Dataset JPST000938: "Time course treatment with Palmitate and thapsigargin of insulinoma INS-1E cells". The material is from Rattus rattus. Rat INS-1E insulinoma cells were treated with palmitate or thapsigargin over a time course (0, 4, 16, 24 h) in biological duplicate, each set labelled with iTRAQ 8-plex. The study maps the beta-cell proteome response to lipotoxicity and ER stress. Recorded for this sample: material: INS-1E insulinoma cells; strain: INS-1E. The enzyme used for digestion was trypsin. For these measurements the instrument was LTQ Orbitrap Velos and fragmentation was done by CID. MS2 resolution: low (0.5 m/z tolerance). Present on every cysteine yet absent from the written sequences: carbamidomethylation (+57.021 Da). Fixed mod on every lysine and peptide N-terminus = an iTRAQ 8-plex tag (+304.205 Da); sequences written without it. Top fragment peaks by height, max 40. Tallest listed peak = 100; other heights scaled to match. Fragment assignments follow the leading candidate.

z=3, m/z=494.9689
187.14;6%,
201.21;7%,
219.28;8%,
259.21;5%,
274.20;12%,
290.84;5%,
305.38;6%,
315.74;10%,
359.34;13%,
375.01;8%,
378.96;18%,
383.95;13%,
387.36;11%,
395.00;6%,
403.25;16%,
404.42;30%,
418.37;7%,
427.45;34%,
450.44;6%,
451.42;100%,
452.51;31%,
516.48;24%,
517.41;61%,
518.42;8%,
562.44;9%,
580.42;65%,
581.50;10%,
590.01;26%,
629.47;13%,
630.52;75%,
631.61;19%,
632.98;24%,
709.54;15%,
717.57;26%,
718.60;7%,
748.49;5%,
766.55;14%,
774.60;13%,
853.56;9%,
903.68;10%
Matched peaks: 451.42 (y1); 580.42 (y2); 290.84 (y2²⁺); 709.54 (y3); 766.55 (y4); 383.95 (y4²⁺); 853.56 (y5); 427.45 (y5²⁺); 404.42 (b1); 517.41 (b2); 630.52 (b3); 717.57 (b4); 359.34 (b4²⁺); 774.60 (b5); 903.68 (b6); 562.44 (y2-H2O); 748.49 (y4-H2O); 375.01 (y4-H2O²⁺); 418.37 (y5-H2O²⁺); 378.96 (b5-H2O²⁺); 518.42 (b2 13C); 581.50 (y2 13C); 631.61 (b3 13C); 718.60 (b4 13C)
Sequences that fit:
#1 VIISGEEK (prob. 0.99)
Calculated monoisotopic mass: 1481.8915 Da; Mass error: -4.4 ppm; Cleavages seen: 7 of 7; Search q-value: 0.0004; Protein match: AMP deaminase 2 (Ampd2, Q02356); Position in protein: 168-175; Precursor neutral mass: 1481.885 Da; Order taken from the database: none